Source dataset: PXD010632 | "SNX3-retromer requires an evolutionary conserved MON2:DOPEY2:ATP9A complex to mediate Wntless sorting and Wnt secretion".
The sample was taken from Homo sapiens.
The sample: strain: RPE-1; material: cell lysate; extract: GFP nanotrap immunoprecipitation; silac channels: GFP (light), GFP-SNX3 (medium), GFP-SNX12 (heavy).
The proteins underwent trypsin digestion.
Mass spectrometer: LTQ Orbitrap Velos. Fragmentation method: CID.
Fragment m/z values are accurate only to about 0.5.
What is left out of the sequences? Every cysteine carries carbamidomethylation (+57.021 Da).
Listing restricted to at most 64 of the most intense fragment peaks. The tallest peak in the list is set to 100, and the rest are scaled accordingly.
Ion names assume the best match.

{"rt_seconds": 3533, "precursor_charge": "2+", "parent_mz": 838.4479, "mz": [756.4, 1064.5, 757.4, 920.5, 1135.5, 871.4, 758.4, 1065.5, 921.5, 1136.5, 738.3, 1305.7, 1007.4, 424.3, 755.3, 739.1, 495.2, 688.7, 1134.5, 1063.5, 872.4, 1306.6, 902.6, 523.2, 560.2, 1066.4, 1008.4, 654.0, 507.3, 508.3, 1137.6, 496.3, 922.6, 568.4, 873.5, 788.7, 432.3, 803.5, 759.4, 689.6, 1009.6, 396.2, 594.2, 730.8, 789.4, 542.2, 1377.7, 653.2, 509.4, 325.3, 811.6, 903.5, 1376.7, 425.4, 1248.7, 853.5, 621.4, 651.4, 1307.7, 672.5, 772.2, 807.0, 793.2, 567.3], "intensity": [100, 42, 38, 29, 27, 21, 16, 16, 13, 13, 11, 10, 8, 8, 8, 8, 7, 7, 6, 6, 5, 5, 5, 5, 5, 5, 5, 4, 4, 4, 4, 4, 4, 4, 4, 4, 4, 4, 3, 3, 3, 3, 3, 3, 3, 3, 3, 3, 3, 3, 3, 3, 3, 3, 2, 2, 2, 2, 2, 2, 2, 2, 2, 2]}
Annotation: 432.3 (y3), 523.2 (b6-H2O), 542.2 (y4-H2O), 560.2 (y4), 568.4 (y10²⁺), 651.4 (b8-H2O), 738.3 (y6-H2O or y14²⁺), 756.4 (y6), 757.4 (y6 M+1), 871.4 (y7), 872.4 (y7 M+1), 920.5 (b10), 921.5 (b10 M+1), 1007.4 (y8), 1008.4 (y8 M+1), 1064.5 (y9), 1065.5 (y9 M+1), 1135.5 (y10), 1136.5 (y10 M+1), 1248.7 (y11), 1305.7 (y12), 1306.6 (y12 M+1)
Putative IDs:
- VTVAGLAGK(+8.01)DPVQCSR(+10.01) 0.99
PTMs: a heavy SILAC label on K9 and a heavy SILAC label on R16
Chemical formula: C57[13C]12H120N16[15N]6O23S
Theoretical neutral mass: 1674.8842 Da
Precursor error: -1.8 ppm
Bond coverage: 9 of 15
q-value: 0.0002
Protein match: Parkinson disease protein 7 (PARK7, Q99497)
Location: 33-48
Order not fixed by the main ion series: V1-A4, P11-V12, C14-R16